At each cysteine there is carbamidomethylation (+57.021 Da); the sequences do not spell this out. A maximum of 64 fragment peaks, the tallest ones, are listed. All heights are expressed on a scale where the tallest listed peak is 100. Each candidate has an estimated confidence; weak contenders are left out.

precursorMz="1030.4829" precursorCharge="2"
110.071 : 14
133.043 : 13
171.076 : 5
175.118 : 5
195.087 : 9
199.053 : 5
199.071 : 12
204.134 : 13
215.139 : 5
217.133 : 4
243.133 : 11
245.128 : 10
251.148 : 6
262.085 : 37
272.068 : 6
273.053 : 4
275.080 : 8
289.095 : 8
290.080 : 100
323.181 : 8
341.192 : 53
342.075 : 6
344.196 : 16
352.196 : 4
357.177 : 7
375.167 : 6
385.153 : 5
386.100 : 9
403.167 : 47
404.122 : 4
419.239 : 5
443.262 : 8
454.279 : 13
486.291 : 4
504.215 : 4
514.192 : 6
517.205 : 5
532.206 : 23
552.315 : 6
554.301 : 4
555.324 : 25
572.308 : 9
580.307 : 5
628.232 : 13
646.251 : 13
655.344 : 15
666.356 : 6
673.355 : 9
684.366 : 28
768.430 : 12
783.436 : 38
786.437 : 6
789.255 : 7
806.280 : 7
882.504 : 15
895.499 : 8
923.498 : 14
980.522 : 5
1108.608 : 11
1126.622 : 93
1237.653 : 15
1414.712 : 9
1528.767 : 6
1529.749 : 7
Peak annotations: 290.080 (b2) | 1126.622 (y10) | 341.192 (y3) | 403.167 (b3) | 783.436 (y7) | 262.085 (a2) | 684.366 (y6) | 555.324 (y5) | 532.206 (b4) | 344.196 (int PFV) | 1237.653 (y11-NH3) | 882.504 (y8) | 110.071 (H immonium) | 628.232 (b5-H2O) | 646.251 (b5) | 204.134 (y2) | 454.279 (y4) | 133.043 (a1) | 243.133 (int EL) | 1108.608 (y10-H2O) | 245.128 (int PF) | 673.355 (int PFVVET) | 1414.712 (y12) | 195.087 (int HG) | 572.308 (int PFVVE) | 443.262 (int PFVV) | 275.080 (int NC) | 323.181 (y3-H2O) | 289.095 (int CQ) | 789.255 (b6-NH3) | 806.280 (b6) | 357.177 (int LEN) | 666.356 (y6-H2O) | 272.068 (b2-H2O) | 514.192 (b4-H2O) | 1528.767 (y13) | 375.167 (a3) | 251.148 (int LH) | 385.153 (b3-H2O) | 215.139 (int TL) | 517.205 (int LENC) | 504.215 (a4) | 404.122 (int ENC) | 217.133 (int PF-CO) | 352.196 (int TLH)
Ranking: {"CELENCQPFVVETLHGK": "99%"}
Mods: only the fixed ones; Calculated monoisotopic mass: 2058.9503 Da; Matched intensity: 85%; Backbone bonds with an ion: 13 of 16; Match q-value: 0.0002; Observed mass: 2058.951 Da

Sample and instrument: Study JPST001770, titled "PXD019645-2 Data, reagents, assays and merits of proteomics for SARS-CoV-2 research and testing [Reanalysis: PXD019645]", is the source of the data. For digestion, trypsin was used. Measured on Orbitrap Fusion Lumos.